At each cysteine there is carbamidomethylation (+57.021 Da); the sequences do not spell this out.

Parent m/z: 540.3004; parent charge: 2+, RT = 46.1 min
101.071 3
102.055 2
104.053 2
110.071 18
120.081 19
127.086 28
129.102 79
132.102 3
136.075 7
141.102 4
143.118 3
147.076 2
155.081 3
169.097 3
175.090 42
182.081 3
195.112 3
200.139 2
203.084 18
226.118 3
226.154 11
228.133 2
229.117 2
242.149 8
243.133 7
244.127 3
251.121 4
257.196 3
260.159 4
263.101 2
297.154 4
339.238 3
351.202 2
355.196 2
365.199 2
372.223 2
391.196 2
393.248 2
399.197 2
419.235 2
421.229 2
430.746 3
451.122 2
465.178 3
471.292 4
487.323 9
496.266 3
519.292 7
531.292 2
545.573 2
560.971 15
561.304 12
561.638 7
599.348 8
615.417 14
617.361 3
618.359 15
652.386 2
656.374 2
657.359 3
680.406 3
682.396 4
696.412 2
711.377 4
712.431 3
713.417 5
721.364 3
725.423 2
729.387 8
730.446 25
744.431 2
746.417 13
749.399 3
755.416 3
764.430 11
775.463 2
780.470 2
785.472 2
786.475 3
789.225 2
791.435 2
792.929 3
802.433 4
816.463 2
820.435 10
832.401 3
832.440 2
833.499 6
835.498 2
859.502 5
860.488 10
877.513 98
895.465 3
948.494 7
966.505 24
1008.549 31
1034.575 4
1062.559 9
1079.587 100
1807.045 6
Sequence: AMFDKKVQL (99%)
Mods: none
Theoretical neutral mass: 1078.5845 Da
Error: +1.6 ppm
Share of listed intensity explained: 52%
Measured neutral mass: 1078.586 Da
Order not shown by the fragments: none
Peak identities:
1079.587,p
877.513,y7
175.090,a2
1008.549,y8
730.446,y6
120.081,immonium F
203.084,b2
615.417,y5
860.488,y7-NH3
820.435,b7
487.323,y4
242.149,y2-H2O
243.133,y2-NH3
948.494,b8
519.292,internal-FDKK
713.417,y6-NH3
859.502,y7-H2O
471.292,internal-DKKV
260.159,y2
802.433,b7-H2O
721.364,b6
465.178,b4
101.071,immonium Q
132.102,y1
496.266,y8-NH3^2+
430.746,y7-NH3^2+
712.431,y6-H2O
104.053,immonium M
391.196,internal-FDK
531.292,p-H2O^2+
372.223,internal-DKK

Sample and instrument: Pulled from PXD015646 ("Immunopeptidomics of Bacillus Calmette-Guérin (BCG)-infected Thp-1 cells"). Recorded for this sample: organism: Homo sapiens infected with Mycobacterium bovis BCG; strain: THP-1; material: macrophage-like cells (PMA-differentiated); treatment: infection with BCG-GFP; extract: HLA class I-bound peptides (W6/32 immunoprecipitation); fraction: pooled even HPLC fractions. Protease digestion: not performed. Spectrometer: Orbitrap Fusion Lumos.